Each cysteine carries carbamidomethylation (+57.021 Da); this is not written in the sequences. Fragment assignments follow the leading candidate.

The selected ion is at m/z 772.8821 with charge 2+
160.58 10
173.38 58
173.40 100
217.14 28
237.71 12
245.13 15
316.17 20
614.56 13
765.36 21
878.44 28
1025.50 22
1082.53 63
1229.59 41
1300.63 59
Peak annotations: y6 (765.36) | y7 +L (878.44) | y8 +F (1025.50) | y9 +G (1082.53) | y10 +F (1229.59) | y11 +A (1300.63) | b2 +MI (245.13) | b3 +A (316.17) | a2 (217.14)
Candidate: MIAFGFLDSW[Dioxidation]LGR
Estimated confidence: 0.80
Lower-ranked matches: none close

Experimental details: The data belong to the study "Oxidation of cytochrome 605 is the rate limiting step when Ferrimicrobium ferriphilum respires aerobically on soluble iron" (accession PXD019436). Sample: Ferrimicrobium acidiphilum DSM 19497. Sample conditions: run type: fraction series; strain: DSM 19497; material: cells; fraction: basic reverse phase fraction 09. Proteins were digested with trypsin. Spectra were recorded on Orbitrap Fusion using HCD fragmentation.